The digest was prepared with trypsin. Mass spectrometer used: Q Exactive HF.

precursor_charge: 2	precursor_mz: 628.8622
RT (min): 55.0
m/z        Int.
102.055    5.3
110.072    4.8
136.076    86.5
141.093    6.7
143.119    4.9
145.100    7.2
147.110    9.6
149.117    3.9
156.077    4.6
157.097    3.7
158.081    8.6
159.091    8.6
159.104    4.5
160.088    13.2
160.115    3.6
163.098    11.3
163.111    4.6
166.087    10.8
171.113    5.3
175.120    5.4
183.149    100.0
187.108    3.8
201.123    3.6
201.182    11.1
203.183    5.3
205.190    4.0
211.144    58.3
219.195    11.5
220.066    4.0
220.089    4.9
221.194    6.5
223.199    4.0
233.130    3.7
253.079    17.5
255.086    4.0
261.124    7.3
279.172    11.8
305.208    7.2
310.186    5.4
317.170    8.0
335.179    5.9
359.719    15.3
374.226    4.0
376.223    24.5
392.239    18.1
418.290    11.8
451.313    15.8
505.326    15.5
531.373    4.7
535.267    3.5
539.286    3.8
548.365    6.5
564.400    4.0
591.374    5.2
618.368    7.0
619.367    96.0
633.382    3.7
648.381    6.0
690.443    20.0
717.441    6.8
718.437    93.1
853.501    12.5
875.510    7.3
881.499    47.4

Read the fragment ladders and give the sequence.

The uncharged mass of the precursor at m/z 628.8622 (2+) is 1255.710 Da.

y series from the C-terminal end, starting value H2O + H+ (19.018):
y1 166.087: +147.069 = F
y2 279.172: +113.085 = L/I
y3 376.223: +97.051 = P
y4 539.286: +163.063 = Y
Delta mass, final y ion to intact peptide (MH+): 717.43 = a gap, not read here

Reading from the N-terminal end, the b series starts at a proton (1.007):
b1 392.239: +391.232 = S with the terminal +304.21
b2 505.326: +113.087 = L/I
b3 619.367: +114.041 = N
b4 718.437: +99.070 = V
b5 881.499: +163.062 = Y
MH+ less water exceeds the last b ion by 357.21, corresponding to a gap, not read here

Matched peptide: (itraq8)-SINVYPIF. Calculated mass: 1255.712 Da. The steps do not tell L from I, so the letters chosen there are not shown by the ladders.

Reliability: firm, 99%
Labelled peaks:
136.076,immonium Y
166.087,y1
183.149,int PI-CO
211.144,int PI
261.124,int YP
279.172,y2
376.223,y3
392.239,b1
505.326,b2
539.286,y4
591.374,a3
619.367,b3
690.443,a4
718.437,b4
853.501,a5
881.499,b5